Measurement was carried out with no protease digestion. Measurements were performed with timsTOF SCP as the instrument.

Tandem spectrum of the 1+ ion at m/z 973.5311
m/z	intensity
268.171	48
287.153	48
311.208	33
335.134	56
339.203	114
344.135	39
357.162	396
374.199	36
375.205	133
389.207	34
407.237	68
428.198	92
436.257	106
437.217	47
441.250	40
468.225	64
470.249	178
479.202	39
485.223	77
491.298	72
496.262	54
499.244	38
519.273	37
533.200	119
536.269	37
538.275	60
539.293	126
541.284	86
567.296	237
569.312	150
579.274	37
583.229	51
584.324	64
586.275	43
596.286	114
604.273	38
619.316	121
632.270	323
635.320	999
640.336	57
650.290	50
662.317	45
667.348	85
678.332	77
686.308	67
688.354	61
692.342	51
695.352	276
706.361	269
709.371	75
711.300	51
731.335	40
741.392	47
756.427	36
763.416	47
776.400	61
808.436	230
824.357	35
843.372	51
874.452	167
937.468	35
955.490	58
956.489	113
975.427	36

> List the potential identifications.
{"VPAAPMQLF": "firm"}

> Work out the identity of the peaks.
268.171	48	b(3)
287.153	48	unassigned
311.208	33	a(4)
335.134	56	unassigned
339.203	114	b(4)
344.135	39	unassigned
357.162	396	internal PMQ
374.199	36	unassigned
375.205	133	unassigned
389.207	34	unassigned
407.237	68	y(3)
428.198	92	internal APMQ
436.257	106	b(5)
437.217	47	unassigned
441.250	40	unassigned
468.225	64	internal PAAPM
470.249	178	internal PMQL
479.202	39	unassigned
485.223	77	unassigned
491.298	72	unassigned
496.262	54	unassigned
499.244	38	unassigned
519.273	37	unassigned
533.200	119	unassigned
536.269	37	unassigned
538.275	60	y(4)
539.293	126	unassigned
541.284	86	unassigned
567.296	237	b(6)
569.312	150	unassigned
579.274	37	unassigned
583.229	51	unassigned
584.324	64	unassigned
586.275	43	unassigned
596.286	114	internal PAAPMQ
604.273	38	unassigned
619.316	121	unassigned
632.270	323	unassigned
635.320	999	y(5)
640.336	57	unassigned
650.290	50	unassigned
662.317	45	unassigned
667.348	85	unassigned
678.332	77	b(7)-NH3
686.308	67	unassigned
688.354	61	unassigned
692.342	51	unassigned
695.352	276	b(7)
706.361	269	y(6)
709.371	75	unassigned
711.300	51	unassigned
731.335	40	unassigned
741.392	47	unassigned
756.427	36	unassigned
763.416	47	unassigned
776.400	61	unassigned
808.436	230	b(8)
824.357	35	unassigned
843.372	51	unassigned
874.452	167	y(8)
937.468	35	unassigned
955.490	58	parent-H2O
956.489	113	parent-NH3
975.427	36	unassigned

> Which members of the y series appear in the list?
y3, y4, y5, y6 and y8.